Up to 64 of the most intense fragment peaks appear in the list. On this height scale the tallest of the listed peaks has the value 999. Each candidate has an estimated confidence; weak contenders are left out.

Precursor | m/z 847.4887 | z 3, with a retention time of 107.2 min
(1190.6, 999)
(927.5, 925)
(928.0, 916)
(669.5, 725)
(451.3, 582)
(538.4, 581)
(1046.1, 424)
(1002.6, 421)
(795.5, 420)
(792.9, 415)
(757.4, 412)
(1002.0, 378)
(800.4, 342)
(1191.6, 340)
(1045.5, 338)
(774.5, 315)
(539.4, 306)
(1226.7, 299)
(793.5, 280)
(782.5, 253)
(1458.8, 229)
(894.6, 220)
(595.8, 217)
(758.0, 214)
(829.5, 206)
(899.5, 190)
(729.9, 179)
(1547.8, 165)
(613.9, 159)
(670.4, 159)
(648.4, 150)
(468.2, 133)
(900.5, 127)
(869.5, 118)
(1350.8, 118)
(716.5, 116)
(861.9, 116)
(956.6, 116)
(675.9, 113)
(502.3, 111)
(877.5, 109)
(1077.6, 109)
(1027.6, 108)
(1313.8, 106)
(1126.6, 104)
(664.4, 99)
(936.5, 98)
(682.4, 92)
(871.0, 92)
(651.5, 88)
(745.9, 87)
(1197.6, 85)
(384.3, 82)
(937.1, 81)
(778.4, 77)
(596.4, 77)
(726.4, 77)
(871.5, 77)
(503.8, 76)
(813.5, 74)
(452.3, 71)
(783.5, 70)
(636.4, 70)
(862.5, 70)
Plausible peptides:
1. (tmtpro)-DVTGTVEAIPLIASSIMSK(tmtpro)	near certain, 99%
Molecular formula: C100[13C]14H196N22[15N]4O35S
Intensity explained: 52%
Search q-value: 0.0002
Precursor neutral mass: 2539.444 Da
Order not fixed by the main ion series: D1-T5, P10-I12
Fragment ions: b9 at 1190.6 | b16-H2O++ at 927.5 | y3 at 669.5 | y1 at 451.3 | y2 at 538.4 | b18++ at 1046.1 | b13++ at 792.9 | b12++ at 757.4 | b17++ at 1002.0 | b9 M+1 at 1191.6 | y4 at 782.5 | b9++ at 595.8 | y3 M+1 at 670.4 | y5 at 869.5 | y10 at 1350.8 | y6 at 956.6 | y10++ at 675.9 | b6 at 877.5 | b8 at 1077.6 | y7 at 1027.6 | b16++ at 936.5 | b15-H2O++ at 871.0 | y3-H2O at 651.5 | b5 at 778.4 | b7++ at 503.8 | y1 M+1 at 452.3 | y4 M+1 at 783.5

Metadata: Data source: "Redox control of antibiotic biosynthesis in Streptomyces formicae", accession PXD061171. Origin (species): Streptomyces formicae. Biomass from SFM agar (5 days, cellophane) lysed in SDS, chloroform/methanol precipitation, trypsin digestion in SDC, TMT16plex labelling, pooled, high-pH reversed-phase fractionation, LC-MS/MS on Orbitrap Eclipse. The sample: material: whole-cell biomass; medium: SFM agar; time: 5 days growth. Cleavage enzyme: trypsin. Fragment spectra were generated by CID and measured on Orbitrap Eclipse. Fragment masses are of low resolution, good to about 0.5 m/z.